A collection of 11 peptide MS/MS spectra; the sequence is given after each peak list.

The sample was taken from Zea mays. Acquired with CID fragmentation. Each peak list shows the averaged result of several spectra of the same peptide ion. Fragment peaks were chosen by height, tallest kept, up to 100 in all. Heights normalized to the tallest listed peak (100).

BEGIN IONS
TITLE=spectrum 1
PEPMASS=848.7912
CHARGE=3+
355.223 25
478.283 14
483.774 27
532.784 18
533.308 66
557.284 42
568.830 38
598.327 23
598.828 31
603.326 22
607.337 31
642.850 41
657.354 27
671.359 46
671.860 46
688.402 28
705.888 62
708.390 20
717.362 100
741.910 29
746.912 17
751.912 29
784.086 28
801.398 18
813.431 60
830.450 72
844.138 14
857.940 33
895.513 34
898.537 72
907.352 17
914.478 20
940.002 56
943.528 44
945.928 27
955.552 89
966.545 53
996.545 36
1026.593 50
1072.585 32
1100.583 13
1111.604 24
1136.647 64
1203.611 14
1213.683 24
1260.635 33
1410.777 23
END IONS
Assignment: LLQSGASGVVTSLAGMELLNDDLIK
Reliability: almost certain
Formula: C110H190N28O38S; Bond coverage: 12 of 24; Order taken from the database: L1-Q3, S4-S7, G8-V9, V10-S12, D21-K25
Ion assignments: 355.22 b3+, 603.33 y5+, 657.35 b7+, 717.36 y6+, 813.43 b9+, 830.45 y7+, 857.94 y16-NH3++, 943.53 y8+, 996.55 b11-NH3+, 1072.59 y9+, 1100.58 b12+, 1203.61 y10+, 1213.68 b13+, 1260.64 y11+

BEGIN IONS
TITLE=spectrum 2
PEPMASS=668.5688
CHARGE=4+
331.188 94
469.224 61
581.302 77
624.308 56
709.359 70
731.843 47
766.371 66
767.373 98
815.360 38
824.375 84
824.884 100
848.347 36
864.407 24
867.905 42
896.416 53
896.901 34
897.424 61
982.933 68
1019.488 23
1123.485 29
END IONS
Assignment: LPPSWQGNGSDADVEVDHHLWPSK
Reliability: highly likely
Formula: C119H171N33O38; Bond coverage: 9 of 23; Order taken from the database: L1-W5, D11-V14, E15-V16, D17-W21, P22-K24
Ion assignments: 331.19 y3+, 581.30 b5+, 624.31 y10++, 709.36 b6+, 766.37 b7+, 815.36 y14-H2O++, 824.38 y14++, 824.88 y14++ iso1, 867.91 y15++, 896.42 y16++, 1019.49 y8+

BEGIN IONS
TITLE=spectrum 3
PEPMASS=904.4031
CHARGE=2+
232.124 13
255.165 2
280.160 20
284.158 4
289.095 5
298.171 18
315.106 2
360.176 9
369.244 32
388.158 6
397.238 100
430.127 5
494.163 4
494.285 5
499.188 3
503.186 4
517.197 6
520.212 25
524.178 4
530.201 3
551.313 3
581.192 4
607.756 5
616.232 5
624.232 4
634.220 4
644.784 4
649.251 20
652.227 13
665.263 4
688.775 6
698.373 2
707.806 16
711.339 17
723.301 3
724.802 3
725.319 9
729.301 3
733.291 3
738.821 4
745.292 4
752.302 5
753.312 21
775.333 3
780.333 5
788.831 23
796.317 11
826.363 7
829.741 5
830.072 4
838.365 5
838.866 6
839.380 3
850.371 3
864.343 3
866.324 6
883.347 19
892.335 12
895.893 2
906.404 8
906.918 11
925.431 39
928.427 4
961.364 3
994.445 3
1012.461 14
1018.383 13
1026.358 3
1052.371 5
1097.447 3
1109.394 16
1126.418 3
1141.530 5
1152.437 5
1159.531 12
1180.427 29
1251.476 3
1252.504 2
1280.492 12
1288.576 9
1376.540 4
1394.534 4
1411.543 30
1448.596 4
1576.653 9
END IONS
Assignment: LSPVPGC[+57.0215]DVSFEC[+57.0215]GAVN
Reliability: almost certain
Formula: C76H118N20O27S2; Bond coverage: 12 of 16; Order taken from the database: L1-P3, G14-A15, V16-N17
Ion assignments: 232.12 y2+, 280.16 b3-H2O+, 284.16 SPV internal, 289.10 C[+57.0215]GA internal, 298.17 b3+, 315.11 PGC[+57.0215] internal, 369.24 a4+, 388.16 C[+57.0215]GAV internal, 397.24 b4+, 430.13 PGC[+57.0215]D internal, 494.16 FEC[+57.0215]G internal, 494.29 b5+, 503.19 y5-NH3+, 520.21 y5+, 524.18 SFEC[+57.0215] internal, 551.31 b6+, 616.23 PGC[+57.0215]DVS internal, 649.25 y6+, 711.34 b7+, 796.32 y7+, 826.36 b8+, 866.32 y8-NH3+, 883.35 y8+, 925.43 b9+, 994.45 b10-H2O+, 1012.46 b10+, 1097.45 y10+, 1141.53 b11-H2O+, 1159.53 b11+, 1288.58 b12+, 1411.54 y13+, 1448.60 b13+, 1576.65 b15+

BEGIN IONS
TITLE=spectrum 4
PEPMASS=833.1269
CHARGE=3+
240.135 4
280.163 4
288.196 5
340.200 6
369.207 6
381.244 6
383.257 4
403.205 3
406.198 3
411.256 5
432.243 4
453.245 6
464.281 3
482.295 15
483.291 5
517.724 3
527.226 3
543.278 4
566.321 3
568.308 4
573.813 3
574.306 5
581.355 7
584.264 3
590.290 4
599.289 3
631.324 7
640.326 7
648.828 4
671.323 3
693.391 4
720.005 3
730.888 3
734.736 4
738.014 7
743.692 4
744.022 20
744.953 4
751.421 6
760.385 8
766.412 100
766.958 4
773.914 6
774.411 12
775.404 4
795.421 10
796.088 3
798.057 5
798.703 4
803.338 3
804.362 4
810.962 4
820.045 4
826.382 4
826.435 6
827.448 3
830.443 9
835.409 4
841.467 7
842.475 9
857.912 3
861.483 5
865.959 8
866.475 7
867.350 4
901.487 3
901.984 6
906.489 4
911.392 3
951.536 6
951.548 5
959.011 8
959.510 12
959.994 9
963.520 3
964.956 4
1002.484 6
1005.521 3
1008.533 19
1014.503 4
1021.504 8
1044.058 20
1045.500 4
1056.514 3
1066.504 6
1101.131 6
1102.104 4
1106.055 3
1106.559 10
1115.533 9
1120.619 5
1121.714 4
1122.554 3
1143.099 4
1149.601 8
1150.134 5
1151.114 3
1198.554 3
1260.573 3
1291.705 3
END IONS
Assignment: LSPLAVDAALSVVDPAHPDLLDLR
Reliability: highly likely
Formula: C112H185N29O35; Bond coverage: 13 of 23; Order taken from the database: P3-L4, S11-V13, P15-H17, P18-D22, L23-R24
Ion assignments: 280.16 b3-H2O+, 288.20 y2+, 369.21 SPLA internal, 381.24 PLAV internal, 383.26 a4+, 403.21 PAHP internal, 411.26 b4+, 464.28 b5-H2O+, 482.30 b5+, 483.29 b5+ iso1, 573.81 y10++, 581.36 b6+, 631.32 y11++, 766.41 y22+++, 773.91 y14++, 795.42 y23+++, 827.45 parent-NH3+++, 830.44 y15++, 841.47 y7+, 865.96 y16++, 866.48 y16++ iso1, 901.49 y17++, 901.98 y17++ iso1, 951.55 b10+, 959.01 y18++, 959.51 y18++ iso1, 1008.53 y19++, 1044.06 y20++

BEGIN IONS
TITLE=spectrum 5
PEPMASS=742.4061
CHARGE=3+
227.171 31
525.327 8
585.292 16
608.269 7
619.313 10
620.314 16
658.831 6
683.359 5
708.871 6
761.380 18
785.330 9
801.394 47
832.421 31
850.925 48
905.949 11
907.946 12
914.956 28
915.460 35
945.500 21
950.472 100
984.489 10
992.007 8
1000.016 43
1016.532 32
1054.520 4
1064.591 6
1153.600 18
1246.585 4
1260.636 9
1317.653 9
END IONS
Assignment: LLVAQVDAVYHAIAAANTAASR
Reliability: almost certain
Formula: C98H161N29O30; Bond coverage: 12 of 21; Order taken from the database: D7-V9, N17-R22
Ion assignments: 227.17 b2+, 525.33 b5+, 619.31 y6+, 658.83 y13++, 761.38 y8+, 801.39 y16++, 832.42 y9+, 850.93 y17++, 905.95 y18-H2O++, 914.96 y18++, 915.46 y18++ iso1, 945.50 y10+, 950.47 y19++, 1000.02 y20++, 1016.53 y11+, 1153.60 y12+

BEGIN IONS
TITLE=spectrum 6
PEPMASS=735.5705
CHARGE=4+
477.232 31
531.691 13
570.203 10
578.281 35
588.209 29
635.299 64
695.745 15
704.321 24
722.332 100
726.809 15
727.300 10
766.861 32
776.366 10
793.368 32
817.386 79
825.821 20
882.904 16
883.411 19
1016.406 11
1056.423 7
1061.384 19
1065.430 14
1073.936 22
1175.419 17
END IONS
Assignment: NNSMHSSSTDNMTSRPPGSGTASGTSSQR
Reliability: highly likely
Formula: C111H183N41O49S2; Bond coverage: 10 of 28; Order taken from the database: N1-D10, S14-R15, P16-T21, S26-R29
Ion assignments: 477.23 y4+, 578.28 y5+, 588.21 b11++, 635.30 y6+, 695.75 b13-NH3++, 704.32 y7-H2O+, 722.33 y7+, 766.86 y16++, 793.37 y8+, 817.39 y17++, 825.82 b15++, 882.90 y18++, 883.41 y18++ iso1, 1061.38 b10+, 1073.94 b21++, 1175.42 b11+

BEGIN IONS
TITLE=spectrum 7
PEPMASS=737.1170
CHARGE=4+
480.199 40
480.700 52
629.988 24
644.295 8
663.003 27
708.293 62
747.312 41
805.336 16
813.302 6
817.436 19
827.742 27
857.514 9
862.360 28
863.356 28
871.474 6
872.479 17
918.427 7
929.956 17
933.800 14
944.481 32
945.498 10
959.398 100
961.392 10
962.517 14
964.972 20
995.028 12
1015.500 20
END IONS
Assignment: M[+15.9949]FGLENPLVAALHHLLDVPDGDAGAGGDK
Reliability: highly likely
Formula: C129H201N35O42S; Bond coverage: 9 of 28; Order taken from the database: M1-L4, E5-N6, A10-D17, G21-K29
Ion assignments: 480.20 y11++, 629.99 b17+++, 644.30 b6-CH4SO+, 663.00 b18+++, 708.29 b6+, 747.31 y9+, 805.34 b7+, 827.74 y25+++, 862.36 y10+, 863.36 y10+ iso1, 918.43 b8+, 944.48 b17++, 959.40 y11+, 964.97 y20++

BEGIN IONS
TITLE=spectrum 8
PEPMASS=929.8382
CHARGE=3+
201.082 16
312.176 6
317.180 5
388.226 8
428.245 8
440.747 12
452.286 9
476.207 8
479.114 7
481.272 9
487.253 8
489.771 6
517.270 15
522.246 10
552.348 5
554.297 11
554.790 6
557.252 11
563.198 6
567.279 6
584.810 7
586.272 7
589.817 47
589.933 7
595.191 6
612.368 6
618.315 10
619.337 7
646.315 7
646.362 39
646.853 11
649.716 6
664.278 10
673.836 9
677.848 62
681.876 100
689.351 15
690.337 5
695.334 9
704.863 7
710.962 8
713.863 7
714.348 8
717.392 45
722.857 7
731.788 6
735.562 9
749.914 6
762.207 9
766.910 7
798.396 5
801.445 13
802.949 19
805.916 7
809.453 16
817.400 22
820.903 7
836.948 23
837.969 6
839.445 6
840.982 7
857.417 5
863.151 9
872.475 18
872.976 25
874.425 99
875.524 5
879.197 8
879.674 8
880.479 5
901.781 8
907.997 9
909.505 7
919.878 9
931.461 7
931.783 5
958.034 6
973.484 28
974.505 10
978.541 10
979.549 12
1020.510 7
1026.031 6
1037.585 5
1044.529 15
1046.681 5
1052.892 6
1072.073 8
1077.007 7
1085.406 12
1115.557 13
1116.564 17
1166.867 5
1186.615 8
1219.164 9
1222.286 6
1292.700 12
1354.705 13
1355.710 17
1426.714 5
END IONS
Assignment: PAALVVDAAAVEALAAPAAAAVGQATEAAAR
Reliability: almost certain
Formula: C121H203N35O40; Bond coverage: 15 of 30; Order taken from the database: P1-V5, V6-A8, A9-V11, E12-A16, P17-A18, A29-R31
Ion assignments: 317.18 y3+, 388.23 y4+, 452.29 b5+, 481.27 PAAAAV internal, 487.25 y10++, 517.27 y5+, 584.81 y13-H2O++, 618.32 y6+, 677.85 y15++, 689.35 y7+, 704.86 y16-NH3++, 817.40 y8+, 857.42 y9-NH3+, 874.43 y9+, 973.48 y10+, 978.54 b11+, 979.55 b11+ iso1, 1026.03 y23++, 1044.53 y11+, 1115.56 y12+, 1116.56 y12+ iso1, 1186.62 y13+, 1354.71 y15+, 1355.71 y15+ iso1

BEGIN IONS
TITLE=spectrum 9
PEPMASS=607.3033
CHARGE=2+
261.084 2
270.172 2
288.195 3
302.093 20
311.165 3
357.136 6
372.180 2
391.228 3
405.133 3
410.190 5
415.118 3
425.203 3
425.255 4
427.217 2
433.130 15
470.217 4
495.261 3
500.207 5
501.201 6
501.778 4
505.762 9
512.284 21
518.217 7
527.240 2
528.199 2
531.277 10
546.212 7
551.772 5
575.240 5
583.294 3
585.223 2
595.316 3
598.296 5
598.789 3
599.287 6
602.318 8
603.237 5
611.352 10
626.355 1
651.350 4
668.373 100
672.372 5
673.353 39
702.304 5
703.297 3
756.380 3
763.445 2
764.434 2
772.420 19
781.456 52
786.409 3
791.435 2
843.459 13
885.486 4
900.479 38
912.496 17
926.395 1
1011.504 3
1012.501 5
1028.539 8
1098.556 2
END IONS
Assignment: N[+0.9840]GEMLGVSHLR
Reliability: almost certain
Formula: C50H84N16O17S; Bond coverage: 8 of 10; Order taken from the database: G2-E3, L10-R11
Ion assignments: 261.08 EM internal, 270.17 LGV internal, 288.20 y2+, 302.09 b3+, 391.23 y7++, 405.13 a4+, 415.12 b4-H2O+, 425.26 y3+, 433.13 b4+, 495.26 y4-NH3+, 512.28 y4+, 518.22 a5+, 528.20 b5-H2O+, 546.21 b5+, 575.24 a6+, 585.22 b6-H2O+, 598.30 parent-H2O++, 598.79 parent-NH3++, 603.24 b6+, 611.35 y5+, 651.35 y6-NH3+, 668.37 y6+, 702.30 b7+, 703.30 b7+ iso1, 763.45 y7-H2O+, 764.43 y7-NH3+, 781.46 y7+, 912.50 y8+, 926.40 b9+, 1098.56 y10+

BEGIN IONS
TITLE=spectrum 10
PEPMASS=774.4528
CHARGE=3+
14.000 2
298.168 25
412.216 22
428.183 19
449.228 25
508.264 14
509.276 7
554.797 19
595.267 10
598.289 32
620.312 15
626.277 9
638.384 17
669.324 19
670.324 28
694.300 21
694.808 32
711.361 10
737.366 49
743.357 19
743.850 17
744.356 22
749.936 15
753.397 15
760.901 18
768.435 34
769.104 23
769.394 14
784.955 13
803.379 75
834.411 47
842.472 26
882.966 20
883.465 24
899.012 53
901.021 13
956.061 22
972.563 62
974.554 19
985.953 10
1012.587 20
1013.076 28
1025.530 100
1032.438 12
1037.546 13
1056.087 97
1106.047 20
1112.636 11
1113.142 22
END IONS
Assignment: PLSNLLDAVNAIKPTVLIGTSGK
Reliability: highly likely
Formula: C104H181N27O32; Bond coverage: 10 of 22; Order taken from the database: A8-N10, A11-K13, P14-I18, G19-K23
Ion assignments: 298.17 b3+, 412.22 b4+, 449.23 y5+, 508.26 b5-NH3+, 509.28 b5-NH3+ iso1, 638.38 b6+, 753.40 b7+, 768.44 parent-H2O+++, 784.96 y16++, 842.47 y17++, 899.01 y18++, 972.56 y10+, 1012.59 y20++, 1013.08 y20++ iso1, 1037.55 b10+, 1056.09 y21++, 1112.64 y22++, 1113.14 y22++ iso1

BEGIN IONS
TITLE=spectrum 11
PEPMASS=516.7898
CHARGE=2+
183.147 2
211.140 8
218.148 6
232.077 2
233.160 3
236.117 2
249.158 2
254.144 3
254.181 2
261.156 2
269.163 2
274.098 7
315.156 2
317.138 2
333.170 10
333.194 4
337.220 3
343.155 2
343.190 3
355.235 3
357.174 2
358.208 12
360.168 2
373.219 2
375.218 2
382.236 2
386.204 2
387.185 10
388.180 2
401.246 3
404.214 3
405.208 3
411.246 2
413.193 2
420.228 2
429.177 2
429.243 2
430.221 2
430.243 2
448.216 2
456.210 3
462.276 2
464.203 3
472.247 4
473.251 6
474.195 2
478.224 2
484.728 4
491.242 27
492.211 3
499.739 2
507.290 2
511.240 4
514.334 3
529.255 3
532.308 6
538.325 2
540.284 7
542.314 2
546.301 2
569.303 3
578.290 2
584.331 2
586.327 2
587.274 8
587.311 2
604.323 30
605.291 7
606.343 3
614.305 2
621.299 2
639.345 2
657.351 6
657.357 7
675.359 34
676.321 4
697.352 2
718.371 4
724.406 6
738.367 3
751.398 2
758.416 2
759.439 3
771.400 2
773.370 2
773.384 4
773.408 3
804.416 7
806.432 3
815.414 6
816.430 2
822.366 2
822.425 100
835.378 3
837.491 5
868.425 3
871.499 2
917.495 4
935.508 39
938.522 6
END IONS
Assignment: PLFALSADAK
Reliability: almost certain
Formula: C48H77N11O14; Bond coverage: 8 of 9; Order taken from the database: A9-K10
Ion assignments: 183.15 a2+, 211.14 b2+, 218.15 y2+, 233.16 LF-CO internal, 261.16 LF internal, 274.10 SAD internal, 315.16 y3-H2O+, 333.17 y3+, 343.19 ALSA internal, 358.21 b3+, 386.20 y4-H2O+, 387.19 y4-NH3+, 401.25 a4+, 404.21 y4+, 429.24 b4+, 491.24 y5+, 604.32 y6+, 657.36 y7-H2O+, 675.36 y7+, 804.42 y8-H2O+, 815.41 b8+, 816.43 b8+ iso1, 822.43 y8+, 917.50 y9-H2O+, 935.51 y9+